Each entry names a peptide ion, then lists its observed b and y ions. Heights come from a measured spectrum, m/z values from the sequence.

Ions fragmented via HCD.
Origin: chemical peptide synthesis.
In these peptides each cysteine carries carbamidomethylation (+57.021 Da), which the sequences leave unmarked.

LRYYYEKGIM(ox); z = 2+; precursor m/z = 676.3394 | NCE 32
> 166.0532 [100] = y1
> 537.2744 [95] = b8(2+)
> 888.4250 [85] = b6
> 1016.5200 [76] = b7
> 1073.5415 [42] = b8
> 593.8164 [33] = b9(2+)
> 759.3824 [32] = b5
> 596.3191 [20] = b4
> 279.1373 [19] = y2
> 464.2537 [18] = y4
> 1186.6255 [18] = b9
> 336.1588 [12] = y3
> 270.1924 [10] = b2
> 508.7636 [7] = b7(2+)
> 756.3597 [6] = y6
> 1082.4863 [6] = y8
> 593.2963 [4] = y5
> 919.4230 [4] = y7
> 433.2558 [3] = b3
> 619.7974 [3] = y9(2+)
> 444.7162 [2] = b6(2+)

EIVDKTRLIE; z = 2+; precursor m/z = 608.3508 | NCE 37
> 874.4993 [100] = y7
> 973.5677 [79] = y8
> 759.4723 [70] = y6
> 631.3774 [45] = y5
> 243.1339 [33] = b2
> 148.0604 [9] = y1
> 437.7533 [9] = y7(2+)
> 487.2875 [9] = y8(2+)
> 530.3297 [9] = y4
> 380.2398 [6] = y6(2+)
> 421.7402 [6] = b7(2+)
> 842.4730 [6] = b7
> 955.5571 [6] = b8
> 261.1445 [3] = y2

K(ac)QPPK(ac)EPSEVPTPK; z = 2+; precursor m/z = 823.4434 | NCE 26
> 674.3614 [100] = y12(2+)
> 1347.7155 [19] = y12
> 299.1714 [13] = b2
> 244.1656 [3] = y2
> 854.4618 [3] = y8
> 1250.6627 [3] = y11
> 442.2660 [2] = y4
> 625.8350 [2] = y11(2+)
> 541.3344 [1] = y5
> 983.5044 [1] = y9

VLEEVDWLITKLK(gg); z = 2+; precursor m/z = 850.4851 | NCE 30
> 603.3824 [100] = y4
> 1130.6569 [97] = y8
> 716.4665 [95] = y5
> 829.5505 [78] = y6
> 471.2449 [67] = b4
> 213.1598 [63] = b2
> 261.1557 [62] = y1
> 502.3347 [54] = y3
> 1015.6299 [54] = y7
> 374.2398 [49] = y2
> 1229.7252 [32] = y9
> 342.2024 [26] = b3
> 984.5037 [25] = b8
> 685.3403 [23] = b6
> 1358.7678 [23] = y10
> 1487.8104 [23] = y11
> 871.4196 [20] = b7
> 570.3134 [16] = b5
> 1097.5878 [11] = b9
> 1439.8145 [11] = b12
> 744.4089 [5] = y11(2+)
> 800.9509 [4] = y12(2+)

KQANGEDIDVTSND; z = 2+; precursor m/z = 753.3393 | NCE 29
> 971.4429 [100] = b9
> 248.0877 [94] = y2
> 1070.5112 [84] = b10
> 335.1198 [49] = y3
> 436.1674 [45] = y4
> 856.4159 [42] = b8
> 743.3318 [36] = b7
> 486.2251 [31] = b9(2+)
> 1171.5590 [31] = b11
> 586.2831 [29] = b11(2+)
> 628.3049 [15] = b6
> 1258.5909 [14] = b12
> 328.1979 [11] = b3
> 535.7593 [9] = b10(2+)
> 442.2408 [7] = b4
> 535.2358 [6] = y5
> 257.1608 [5] = b2
> 134.0448 [4] = y1
> 372.1696 [4] = b7(2+)
> 428.7116 [4] = b8(2+)
> 629.7991 [3] = b12(2+)
> 650.2628 [3] = y6
> 499.2623 [2] = b5
> 763.3469 [1] = y7

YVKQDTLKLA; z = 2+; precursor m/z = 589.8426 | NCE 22
> 545.3188 [100] = b9(2+)
> 458.7767 [35] = y8(2+)
> 488.7767 [30] = b8(2+)
> 848.4512 [23] = b7
> 916.5462 [20] = y8
> 203.1390 [19] = y2
> 976.5462 [19] = b8
> 263.1390 [16] = b2
> 788.4512 [12] = y7
> 331.2340 [10] = y3
> 634.3195 [8] = b5
> 508.3109 [6] = y9(2+)
> 660.3926 [5] = y6
> 519.2925 [4] = b4
> 391.2340 [3] = b3
> 735.3672 [3] = b6
> 444.3181 [1] = y4

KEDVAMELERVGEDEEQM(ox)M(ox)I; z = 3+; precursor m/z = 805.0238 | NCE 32
> 279.1373 [100] = y2
> 865.8987 [73] = b15(2+)
> 930.4200 [72] = b16(2+)
> 801.3774 [64] = b14(2+)
> 994.4493 [58] = b17(2+)
> 426.1727 [46] = y3
> 373.1718 [38] = b3
> 601.2977 [34] = b10(2+)
> 743.8640 [30] = b13(2+)
> 472.2402 [26] = b4
> 543.2773 [25] = b5
> 650.8319 [23] = b11(2+)
> 916.4445 [22] = b8
> 258.1448 [20] = b2
> 803.3604 [19] = b7
> 674.3178 [16] = b6
> 679.3427 [11] = b12(2+)
> 132.1019 [9] = y1
> 1067.9670 [9] = b18(2+)
> 402.1838 [4] = b7(2+)
> 554.2313 [4] = y4
> 1201.5881 [4] = b10

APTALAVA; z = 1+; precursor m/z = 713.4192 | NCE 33
> 454.2660 [100] = b5
> 341.1819 [90] = b4
> 525.3031 [87] = b6
> 270.1448 [74] = b3
> 624.3715 [24] = b7
> 169.0972 [14] = b2
> 189.1234 [5] = y2

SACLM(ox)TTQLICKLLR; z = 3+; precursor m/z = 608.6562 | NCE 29
> 696.8887 [100] = y11(2+)
> 833.4460 [69] = y13(2+)
> 753.4307 [55] = y12(2+)
> 623.3710 [51] = y10(2+)
> 689.4127 [40] = y5
> 319.1071 [37] = b3
> 159.0764 [34] = b2
> 802.4968 [31] = y6
> 175.1190 [17] = y1
> 572.8472 [15] = y9(2+)
> 915.5808 [14] = y7
> 529.3820 [11] = y4
> 1043.6394 [11] = y8
> 1245.7347 [9] = y10
> 288.2030 [5] = y2
> 825.4248 [5] = b14(2+)
> 401.2871 [4] = y3
> 401.7520 [4] = y6(2+)
> 522.3234 [4] = y8(2+)
> 1144.6871 [4] = y9
> 345.2100 [3] = y5(2+)

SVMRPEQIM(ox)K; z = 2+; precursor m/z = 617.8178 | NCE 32
> 828.4033 [100] = b7
> 941.4873 [96] = b8
> 294.1482 [63] = y2
> 147.1128 [53] = y1
> 700.3447 [40] = b6
> 1088.5227 [30] = b9
> 414.7053 [29] = b7(2+)
> 187.1077 [28] = b2
> 474.2493 [28] = b4
> 471.2473 [19] = b8(2+)
> 761.3862 [13] = y6
> 1048.5278 [13] = y8
> 407.2323 [12] = y3
> 524.7675 [8] = y8(2+)
> 544.7650 [8] = b9(2+)
> 574.3018 [5] = y9(2+)